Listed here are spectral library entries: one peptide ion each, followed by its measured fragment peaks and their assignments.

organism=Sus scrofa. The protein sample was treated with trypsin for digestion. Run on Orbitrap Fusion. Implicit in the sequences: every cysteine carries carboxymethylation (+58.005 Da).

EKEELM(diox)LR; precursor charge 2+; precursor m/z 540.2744
112.088 = 2 immonium R-NH3
120.082 = 2
127.088 = 3
128.072 = 3
129.103 = 60
129.115 = 3 immonium R
136.077 = 6
155.083 = 3
158.094 = 4 y1-NH3
174.055 = 2
175.120 = 17 y1
187.109 = 3
195.115 = 6
215.117 = 2
222.125 = 12
223.110 = 2
240.136 = 37 b2-H2O
249.164 = 3
258.147 = 3 b2
259.096 = 3 internal EE
271.178 = 3 y2-NH3
272.174 = 3
277.124 = 3 internal LM(diox)
281.092 = 2
286.142 = 3
288.206 = 8 y2
327.169 = 3
351.170 = 10
369.181 = 11 b3-H2O
387.192 = 7 b3
432.222 = 3
451.238 = 19 y3
457.256 = 4
458.246 = 3
467.246 = 5 y7-NH3 2+
475.758 = 12 y7 2+
478.213 = 2
488.235 = 2
494.275 = 3
498.226 = 4 b4-H2O
522.269 = 11
524.788 = 2
530.768 = 8
531.276 = 40 parent-H2O 2+
547.298 = 3 y4-NH3
564.324 = 35 y4
585.307 = 4
630.291 = 3
675.357 = 7 y5-H2O
690.401 = 4
693.367 = 53 y5
696.339 = 5
701.325 = 2
731.843 = 3
748.374 = 4
761.358 = 3
777.436 = 3
802.388 = 3
804.399 = 17 y6-H2O
822.411 = 100 y6
825.386 = 3
864.456 = 6
904.468 = 3
1019.521 = 3
P(correct): 90%

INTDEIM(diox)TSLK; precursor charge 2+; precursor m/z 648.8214
120.082 = 8
129.103 = 15 y1-H2O
130.087 = 8 y1-NH3
141.103 = 6
147.114 = 11 y1
171.078 = 6
173.498 = 24
175.121 = 4
183.114 = 22
187.109 = 6
188.104 = 5 internal NT-CO
199.073 = 5 internal TD-H2O
200.141 = 25 a2
211.110 = 25 b2-NH3
216.100 = 10 internal NT
217.083 = 5 internal TD
228.136 = 61 b2
260.199 = 8 y2
311.174 = 4 b3-H2O
327.207 = 9
329.185 = 6 b3
334.107 = 4
346.130 = 5 internal TDE
347.233 = 10 y3
427.184 = 4 b4-NH3
443.145 = 6
447.192 = 5
448.282 = 23 y4
483.719 = 5
483.812 = 4
493.747 = 7
526.261 = 6 y9-H2O 2+
541.768 = 8
542.272 = 9
560.770 = 13
573.260 = 5 b5
575.274 = 4
583.281 = 35 y10-H2O 2+
611.314 = 47 y5
631.307 = 4
639.819 = 8 parent-H2O 2+
640.320 = 9 parent-NH3 2+
724.400 = 42 y6
747.411 = 6
771.350 = 5
794.387 = 9
835.434 = 11 y7-H2O
846.479 = 6
853.444 = 47 y7
857.505 = 4
858.391 = 7
907.471 = 9
950.467 = 5 y8-H2O
968.472 = 59 y8
971.474 = 11
1006.547 = 6
1045.579 = 6
1051.508 = 9 y9-H2O
1069.520 = 100 y9
1079.509 = 8
1165.555 = 9 y10-H2O
1166.544 = 18 y10-NH3
1183.568 = 37 y10
1185.551 = 6
P(correct): 90%